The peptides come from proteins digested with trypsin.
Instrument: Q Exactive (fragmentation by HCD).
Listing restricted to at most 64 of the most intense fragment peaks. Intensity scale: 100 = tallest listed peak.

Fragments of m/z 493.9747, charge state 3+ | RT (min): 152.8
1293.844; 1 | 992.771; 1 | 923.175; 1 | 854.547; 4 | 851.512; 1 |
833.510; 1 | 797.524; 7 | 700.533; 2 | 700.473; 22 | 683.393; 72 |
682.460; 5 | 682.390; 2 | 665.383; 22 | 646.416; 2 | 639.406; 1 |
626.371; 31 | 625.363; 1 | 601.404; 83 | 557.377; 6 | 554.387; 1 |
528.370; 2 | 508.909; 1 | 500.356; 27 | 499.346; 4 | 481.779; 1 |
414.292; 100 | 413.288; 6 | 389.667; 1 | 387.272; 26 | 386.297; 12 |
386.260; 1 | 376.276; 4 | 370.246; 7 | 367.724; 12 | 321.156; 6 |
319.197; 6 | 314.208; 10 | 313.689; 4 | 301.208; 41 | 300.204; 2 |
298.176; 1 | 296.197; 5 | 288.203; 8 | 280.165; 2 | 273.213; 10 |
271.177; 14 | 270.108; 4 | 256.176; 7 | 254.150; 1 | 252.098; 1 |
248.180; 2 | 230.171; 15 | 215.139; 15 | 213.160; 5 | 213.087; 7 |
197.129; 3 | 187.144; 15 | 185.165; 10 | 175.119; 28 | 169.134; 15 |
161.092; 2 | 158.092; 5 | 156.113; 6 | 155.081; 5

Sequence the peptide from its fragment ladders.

The 3+ precursor at m/z 493.9747 corresponds to a neutral mass of 1478.902 Da.

The y ladder begins at 19.018 (water plus a proton) and is read from the C-terminus:
y1 175.119: +156.101 = R
y2 288.203: +113.084 = L/I
y3 387.272: +99.069 = V
y4 500.356: +113.084 = L/I
y5 601.404: +101.048 = T
y6 700.473: +99.069 = V
y7 797.524: +97.051 = P
y8 854.547: +57.023 = G
Beyond the last y ion, up to the whole peptide (MH+): 625.36 = a gap, left open

b ladder (N-terminus first), start = proton (1.007):
b1 301.208: +300.201 = A with the terminal +229.16
b2 414.292: +113.084 = L/I
b4 626.371: +212.079 = a gap that fits D + P (order open)
b5 683.393: +57.022 = G

Together the steps give [TMT6plex]-AL(212.079 Da)GPVTLVLR, with each open stretch written as its mass. Each L may be isoleucine.

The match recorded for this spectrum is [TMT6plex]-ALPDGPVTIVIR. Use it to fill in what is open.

PD weighs 212.080, for the gap of 212.079.
Its calculated mass is 1478.902 Da, and the precursor gives 1478.902.

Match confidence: confident
Fragment ions: 414.29 -> b_2; 601.40 -> y_5; 683.39 -> b_5; 301.21 -> b_1; 626.37 -> b_4; 175.12 -> y_1; 500.36 -> y_4; 387.27 -> y_3; 700.47 -> y_6; 665.38 -> b_5-H2O; 230.17 -> cleaved tag; 187.14 -> internal TI-CO; 169.13 -> internal PV-CO; 215.14 -> internal TI; 271.18 -> y_2-NH3; 386.30 -> a_2; 273.21 -> a_1; 314.21 -> internal VTI; 185.17 -> internal IV-CO; 288.20 -> y_2; 370.25 -> y_3-NH3; 797.52 -> y_7; 213.09 -> internal PD; 213.16 -> internal IV; 682.46 -> y_6-H2O; 155.08 -> internal GP; 158.09 -> y_1-NH3; 296.20 -> internal VTI-H2O; 854.55 -> y_8; 270.11 -> internal PDG; 197.13 -> internal PV; 280.17 -> internal PVT-H2O; 298.18 -> internal PVT; 254.15 -> internal GPV